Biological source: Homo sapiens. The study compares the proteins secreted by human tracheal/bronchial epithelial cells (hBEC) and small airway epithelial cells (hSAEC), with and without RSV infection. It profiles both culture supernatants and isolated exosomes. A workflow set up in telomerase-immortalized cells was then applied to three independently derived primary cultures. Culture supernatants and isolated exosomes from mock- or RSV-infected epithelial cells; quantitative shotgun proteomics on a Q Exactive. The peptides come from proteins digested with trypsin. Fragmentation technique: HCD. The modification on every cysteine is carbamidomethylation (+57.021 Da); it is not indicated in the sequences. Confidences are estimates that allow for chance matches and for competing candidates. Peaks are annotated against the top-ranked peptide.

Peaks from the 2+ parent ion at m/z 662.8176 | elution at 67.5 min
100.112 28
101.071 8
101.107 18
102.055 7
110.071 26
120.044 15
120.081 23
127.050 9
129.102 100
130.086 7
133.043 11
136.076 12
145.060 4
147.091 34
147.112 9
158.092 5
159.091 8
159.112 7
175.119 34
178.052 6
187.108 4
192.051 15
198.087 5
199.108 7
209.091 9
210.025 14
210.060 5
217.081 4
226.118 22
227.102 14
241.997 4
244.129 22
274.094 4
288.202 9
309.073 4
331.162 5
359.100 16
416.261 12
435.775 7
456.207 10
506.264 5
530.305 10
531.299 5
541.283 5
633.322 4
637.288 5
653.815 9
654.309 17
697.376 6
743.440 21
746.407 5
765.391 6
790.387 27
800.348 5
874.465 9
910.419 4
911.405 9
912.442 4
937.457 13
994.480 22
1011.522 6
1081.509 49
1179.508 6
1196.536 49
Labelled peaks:
m/z 101.071: Q immonium
m/z 101.107: a1
m/z 120.081: F immonium
m/z 127.050: int(SG-18)
m/z 145.060: int(SG)
m/z 158.092: y1-17
m/z 175.119: y1
m/z 226.118: b2-18
m/z 227.102: b2-17
m/z 244.129: b2
m/z 288.202: y2
m/z 331.162: b3
m/z 416.261: y3
m/z 530.305: y4
m/z 653.815: precursor-18^2+
m/z 654.309: precursor-17^2+
m/z 790.387: y6
m/z 937.457: y7
m/z 994.480: y8
m/z 1081.509: y9
m/z 1179.508: y10-17
m/z 1196.536: y10
Best hit: KDSGFQ[Deamidated]MNQLR
Probability correct: 90%
Other possibilities: KDSGFQMN[Deamidated]QLR 10%
Too few site-determining ions to place the modification firmly.
Elemental formula: C55H89N17O19S | Monoisotopic mass: 1323.6241 Da | Precursor error: -2.6 ppm | Bonds covered: 9 of 10